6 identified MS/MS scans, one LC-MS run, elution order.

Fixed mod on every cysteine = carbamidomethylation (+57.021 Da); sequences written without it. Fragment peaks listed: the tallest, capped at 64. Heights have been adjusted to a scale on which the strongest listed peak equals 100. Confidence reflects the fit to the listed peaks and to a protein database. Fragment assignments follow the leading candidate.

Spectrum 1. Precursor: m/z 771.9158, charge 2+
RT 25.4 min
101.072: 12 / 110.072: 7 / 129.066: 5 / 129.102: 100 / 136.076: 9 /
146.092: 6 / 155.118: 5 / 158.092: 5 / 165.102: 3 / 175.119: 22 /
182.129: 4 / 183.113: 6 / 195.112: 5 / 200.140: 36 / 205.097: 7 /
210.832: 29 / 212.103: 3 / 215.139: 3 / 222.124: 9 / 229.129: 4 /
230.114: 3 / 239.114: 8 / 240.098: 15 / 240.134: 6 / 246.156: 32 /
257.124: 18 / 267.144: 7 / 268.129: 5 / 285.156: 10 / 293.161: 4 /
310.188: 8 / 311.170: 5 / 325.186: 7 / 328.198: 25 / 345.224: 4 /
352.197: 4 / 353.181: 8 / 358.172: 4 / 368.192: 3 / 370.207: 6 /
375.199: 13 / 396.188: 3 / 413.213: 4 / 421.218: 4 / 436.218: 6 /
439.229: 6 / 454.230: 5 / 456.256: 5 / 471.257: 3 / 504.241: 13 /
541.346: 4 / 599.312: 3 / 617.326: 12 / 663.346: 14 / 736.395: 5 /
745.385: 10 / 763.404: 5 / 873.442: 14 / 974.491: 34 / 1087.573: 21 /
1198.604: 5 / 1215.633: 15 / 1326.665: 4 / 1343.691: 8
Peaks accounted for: 175.119: y1, 246.156: y2, 375.199: y3, 504.241: y4, 617.326: y5, 745.385: y6, 873.442: y7, 974.491: y8, 1087.573: y9, 1215.633: y10, 1343.691: y11, 736.395: y12(2+), 200.140: b2, 328.198: b3, 456.256: b4, 158.092: y1-17, 229.129: y2-17, 358.172: y3-17, 599.312: y5-18, 1198.604: y10-17, 1326.665: y11-17, 663.346: y11-18(2+), 182.129: b2-18, 183.113: b2-17, 310.188: b3-18, 311.170: b3-17, 439.229: b4-17, 763.404: p-17(2+), 212.103: int TQ-18, 215.139: int LT, 230.114: int TQ, 257.124: int QQ, 370.207: int QQL, 471.257: int QQLT, 101.072: Q immonium
Peptide call: AKQQLTQQLEEAR
How sure: confident, 99%
Monoisotopic mass: 1541.8162 Da | Mass error: +0.6 ppm

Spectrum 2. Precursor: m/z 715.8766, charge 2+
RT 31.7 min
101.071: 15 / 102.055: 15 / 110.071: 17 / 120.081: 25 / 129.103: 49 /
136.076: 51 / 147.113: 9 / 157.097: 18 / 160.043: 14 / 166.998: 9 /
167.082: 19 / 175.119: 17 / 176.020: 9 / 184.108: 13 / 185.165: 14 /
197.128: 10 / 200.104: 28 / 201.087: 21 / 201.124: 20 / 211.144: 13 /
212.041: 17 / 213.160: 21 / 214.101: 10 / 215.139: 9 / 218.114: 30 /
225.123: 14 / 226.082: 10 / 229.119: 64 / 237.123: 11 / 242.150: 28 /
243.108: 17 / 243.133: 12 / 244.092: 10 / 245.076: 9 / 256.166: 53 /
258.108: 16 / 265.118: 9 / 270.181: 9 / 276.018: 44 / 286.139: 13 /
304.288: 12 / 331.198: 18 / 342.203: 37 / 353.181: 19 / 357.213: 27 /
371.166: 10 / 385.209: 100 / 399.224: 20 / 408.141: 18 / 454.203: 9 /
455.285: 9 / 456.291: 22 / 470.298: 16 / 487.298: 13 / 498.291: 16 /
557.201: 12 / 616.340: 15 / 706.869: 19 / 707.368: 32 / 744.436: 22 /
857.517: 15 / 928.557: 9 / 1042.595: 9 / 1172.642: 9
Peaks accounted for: 175.119: y1, 487.298: y4, 616.340: y5, 744.436: y6, 857.517: y7, 928.557: y8, 1042.595: y9, 557.201: b5-17, 101.071: a1, 706.869: p-18(2+), 102.055: E immonium, 707.368: p-18(2+)+i
Peptide call: QMENALKELQAR
How sure: probable, 90%
Monoisotopic mass: 1429.7347 Da | Mass error: +2.7 ppm

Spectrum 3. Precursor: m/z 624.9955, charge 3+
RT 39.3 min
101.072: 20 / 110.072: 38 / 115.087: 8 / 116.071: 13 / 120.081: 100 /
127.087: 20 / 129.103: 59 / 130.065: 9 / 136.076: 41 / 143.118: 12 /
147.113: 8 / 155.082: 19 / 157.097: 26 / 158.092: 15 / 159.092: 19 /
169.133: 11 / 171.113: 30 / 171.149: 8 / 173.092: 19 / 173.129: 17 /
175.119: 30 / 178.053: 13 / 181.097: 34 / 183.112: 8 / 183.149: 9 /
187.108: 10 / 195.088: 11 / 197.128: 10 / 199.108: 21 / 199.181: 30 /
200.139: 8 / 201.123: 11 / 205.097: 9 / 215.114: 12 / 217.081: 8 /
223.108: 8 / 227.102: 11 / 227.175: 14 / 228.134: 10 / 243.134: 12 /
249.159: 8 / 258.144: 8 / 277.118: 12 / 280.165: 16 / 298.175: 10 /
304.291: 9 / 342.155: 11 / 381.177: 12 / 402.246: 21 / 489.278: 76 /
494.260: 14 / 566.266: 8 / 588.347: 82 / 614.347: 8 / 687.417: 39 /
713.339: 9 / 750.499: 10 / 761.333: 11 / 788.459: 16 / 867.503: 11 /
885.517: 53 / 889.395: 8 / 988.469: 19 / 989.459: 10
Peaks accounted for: 175.119: y1, 402.246: y4, 489.278: y5, 588.347: y6, 687.417: y7, 788.459: y8, 885.517: y9, 157.097: b2, 566.266: b7, 713.339: b8, 988.469: b10, 158.092: y1-17, 215.114: y2-17, 867.503: y9-18, 129.103: a2, 143.118: int GL-28, 171.113: int GL, 173.129: int TV-28, 181.097: int PT-18, 183.112: int TV-18, 187.108: int VS, 195.088: int GH, 199.108: int PT, 201.123: int TV, 228.134: int GLG, 258.144: int SGL, 280.165: int PTV-18, 298.175: int PTV, 342.155: int GHF, 101.072: Q immonium, 110.072: H immonium, 120.081: F immonium
Peptide call: VGSGAGHFFQPTVVSGLGR
How sure: confident, 99%
Monoisotopic mass: 1871.9642 Da | Mass error: +0.2 ppm

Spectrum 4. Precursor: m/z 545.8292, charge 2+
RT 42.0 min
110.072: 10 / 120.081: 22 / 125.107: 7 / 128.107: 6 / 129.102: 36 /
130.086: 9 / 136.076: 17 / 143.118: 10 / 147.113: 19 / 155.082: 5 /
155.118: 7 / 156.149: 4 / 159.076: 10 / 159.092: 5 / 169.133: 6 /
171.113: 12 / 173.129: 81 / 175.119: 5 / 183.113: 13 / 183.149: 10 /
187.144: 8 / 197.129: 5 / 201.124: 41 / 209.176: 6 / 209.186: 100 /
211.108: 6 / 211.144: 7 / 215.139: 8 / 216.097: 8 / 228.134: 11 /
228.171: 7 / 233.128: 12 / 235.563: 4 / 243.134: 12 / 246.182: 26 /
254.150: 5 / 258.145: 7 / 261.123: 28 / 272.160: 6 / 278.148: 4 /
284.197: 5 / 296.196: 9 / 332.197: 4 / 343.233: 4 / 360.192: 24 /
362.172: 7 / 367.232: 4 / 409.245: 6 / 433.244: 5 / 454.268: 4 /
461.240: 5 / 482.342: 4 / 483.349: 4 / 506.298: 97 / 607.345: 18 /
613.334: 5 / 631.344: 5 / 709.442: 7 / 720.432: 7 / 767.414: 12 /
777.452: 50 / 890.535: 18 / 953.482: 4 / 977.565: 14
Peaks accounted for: 147.113: y1, 246.182: y2, 409.245: y3, 506.298: y4, 607.345: y5, 720.432: y6, 777.452: y7, 890.535: y8, 977.565: y9, 201.124: b2, 129.102: y1-18, 130.086: y1-17, 228.171: y2-18, 183.113: b2-18, 296.196: b3-18, 173.129: a2, 143.118: int LG-28, 171.113: int LG, 187.144: int LT-28, 197.129: int LT-18, 215.139: int LT, 233.128: int PY-28, 254.150: int GLT-18, 258.145: int SLG, 261.123: int PY, 272.160: int GLT, 284.197: int LGL, 360.192: int PYV, 362.172: int TPY, 461.240: int TPYV, 136.076: Y immonium
Peptide call: LSLGLTPYVK
How sure: confident, 99%
Monoisotopic mass: 1089.6434 Da | Mass error: +0.4 ppm

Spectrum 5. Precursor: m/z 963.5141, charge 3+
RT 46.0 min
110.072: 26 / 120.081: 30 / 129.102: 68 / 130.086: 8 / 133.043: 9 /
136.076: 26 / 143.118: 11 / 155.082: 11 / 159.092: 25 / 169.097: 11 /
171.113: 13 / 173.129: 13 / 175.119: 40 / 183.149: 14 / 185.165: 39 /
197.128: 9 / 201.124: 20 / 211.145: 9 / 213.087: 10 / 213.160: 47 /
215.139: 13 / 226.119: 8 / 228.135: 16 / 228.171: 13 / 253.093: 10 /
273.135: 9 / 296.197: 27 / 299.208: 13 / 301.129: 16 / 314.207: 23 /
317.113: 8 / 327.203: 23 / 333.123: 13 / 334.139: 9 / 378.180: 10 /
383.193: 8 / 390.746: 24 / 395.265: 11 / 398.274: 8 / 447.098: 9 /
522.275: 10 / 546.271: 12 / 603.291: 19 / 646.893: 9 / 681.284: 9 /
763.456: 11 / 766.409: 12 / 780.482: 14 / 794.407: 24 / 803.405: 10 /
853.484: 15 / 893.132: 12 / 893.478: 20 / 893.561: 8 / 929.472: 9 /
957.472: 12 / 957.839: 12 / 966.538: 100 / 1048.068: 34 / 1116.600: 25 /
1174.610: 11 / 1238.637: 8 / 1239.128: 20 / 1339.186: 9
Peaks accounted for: 175.119: y1, 780.482: y7, 390.746: y7(2+), 893.561: y8, 646.893: y13(2+), 853.484: y18(2+), 966.538: y20(2+), 1048.068: y21(2+), 1116.600: y22(2+), 1238.637: y24(2+), 213.160: b2, 314.207: b3, 794.407: b7, 957.472: b8, 763.456: y7-17, 296.197: b3-18, 395.265: b4-18, 185.165: a2, 766.409: a7, 929.472: a8, 957.839: p-17(3+), 143.118: int GL-28, 155.082: int PG, 171.113: int GL, 173.129: int TV-28, 183.149: int LP-28, 197.128: int VP, 201.124: int TV, 211.145: int LP, 215.139: int LT, 228.135: int GGL, 253.093: int DH, 273.135: int HY-28, 301.129: int HY, 110.072: H immonium, 136.076: Y immonium, 1239.128: y24(2+)+i
Peptide call: VLTVEDHYPEGGLGEAVAASLPGVPVRR
How sure: probable, 90%
Monoisotopic mass: 2887.5192 Da | Mass error: +0.4 ppm

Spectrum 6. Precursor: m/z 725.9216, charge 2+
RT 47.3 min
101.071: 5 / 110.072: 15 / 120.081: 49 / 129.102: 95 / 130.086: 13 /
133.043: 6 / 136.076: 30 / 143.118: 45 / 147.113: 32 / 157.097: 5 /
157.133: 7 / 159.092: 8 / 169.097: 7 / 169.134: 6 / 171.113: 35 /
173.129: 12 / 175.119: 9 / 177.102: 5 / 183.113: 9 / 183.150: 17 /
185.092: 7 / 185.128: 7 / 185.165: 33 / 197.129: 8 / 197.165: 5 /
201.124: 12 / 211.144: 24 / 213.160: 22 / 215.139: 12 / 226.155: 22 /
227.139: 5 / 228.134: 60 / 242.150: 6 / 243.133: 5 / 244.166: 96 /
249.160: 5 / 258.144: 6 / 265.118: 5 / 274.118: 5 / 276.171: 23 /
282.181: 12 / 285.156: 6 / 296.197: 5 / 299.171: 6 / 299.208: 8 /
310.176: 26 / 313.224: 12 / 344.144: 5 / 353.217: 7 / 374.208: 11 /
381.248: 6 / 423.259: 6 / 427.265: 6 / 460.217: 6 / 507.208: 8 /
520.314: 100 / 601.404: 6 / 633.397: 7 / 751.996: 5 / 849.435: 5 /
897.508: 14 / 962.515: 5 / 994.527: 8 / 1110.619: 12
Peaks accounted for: 147.113: y1, 310.176: y2, 423.259: y3, 520.314: y4, 633.397: y5, 897.508: y7, 1110.619: y10, 171.113: b2, 228.134: b3, 129.102: y1-18, 130.086: y1-17, 143.118: a2, 242.150: int AGL, 258.144: int GVT, 285.156: int GLGG, 299.171: int AGLG, 374.208: int YIP, 136.076: Y immonium
Peptide call: VAGLGGVTYIPLYK
How sure: confident, 99%
Monoisotopic mass: 1449.8232 Da | Mass error: +3.8 ppm
Apparently also in the isolation window: IVFKLYDDLVPK (2+, m/z 725.42): 213.160: b2, 244.166: y2, 601.404: b5, 849.435: y7, 962.515: y8, 994.527: b8

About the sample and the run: The sample derives from Macrostomum lignano. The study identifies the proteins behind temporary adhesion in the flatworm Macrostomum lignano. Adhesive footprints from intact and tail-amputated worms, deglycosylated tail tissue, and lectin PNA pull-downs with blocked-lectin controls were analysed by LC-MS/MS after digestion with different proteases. Sample conditions: strain: DV1. The protein sample was treated with trypsin for digestion. The measurements used Q Exactive as the mass spectrometer and HCD for fragmentation.